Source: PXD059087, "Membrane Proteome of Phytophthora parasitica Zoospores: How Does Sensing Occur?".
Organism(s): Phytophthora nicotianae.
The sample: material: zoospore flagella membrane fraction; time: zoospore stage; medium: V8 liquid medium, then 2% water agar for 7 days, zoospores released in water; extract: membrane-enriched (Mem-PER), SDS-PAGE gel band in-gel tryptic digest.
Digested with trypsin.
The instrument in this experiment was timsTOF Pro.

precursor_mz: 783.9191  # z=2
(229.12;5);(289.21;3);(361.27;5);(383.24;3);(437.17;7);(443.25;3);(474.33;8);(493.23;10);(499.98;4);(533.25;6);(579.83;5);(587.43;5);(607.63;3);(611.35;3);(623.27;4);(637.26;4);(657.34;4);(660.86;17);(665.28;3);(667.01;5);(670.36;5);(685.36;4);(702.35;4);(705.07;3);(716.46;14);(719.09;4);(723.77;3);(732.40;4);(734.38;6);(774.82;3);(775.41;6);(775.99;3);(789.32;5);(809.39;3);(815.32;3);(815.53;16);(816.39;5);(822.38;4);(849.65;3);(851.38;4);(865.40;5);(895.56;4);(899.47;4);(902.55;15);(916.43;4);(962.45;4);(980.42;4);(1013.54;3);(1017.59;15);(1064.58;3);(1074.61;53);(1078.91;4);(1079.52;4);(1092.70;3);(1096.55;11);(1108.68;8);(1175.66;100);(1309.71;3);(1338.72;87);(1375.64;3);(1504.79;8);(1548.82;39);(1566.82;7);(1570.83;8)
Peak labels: 474.33 is y_4+, 716.46 is y_6+, 815.53 is y_7+, 902.55 is y_8+, 1017.59 is y_9+, 1074.61 is y_10+, 1175.66 is y_11+, 1338.72 is y_12+, 229.12 is b_2+, 493.23 is b_4+, 665.28 is b_6+, 851.38 is b_8+, 980.42 is b_9+, 579.83 is y_11-NH3++, 660.86 is y_12-H2O++, 775.41 is precursor-NH3++, 437.17 is internal-YTGD
Putative peptide: DIYTGDSVEILTIK (secure)
Mods: none | Chemical formula: C70H115N15O25 | Monoisotopic mass: 1565.8189 Da | Precursor mass error: +3.1 ppm | Share of listed intensity explained: 61% | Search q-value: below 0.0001 | Observed mass: 1565.824 Da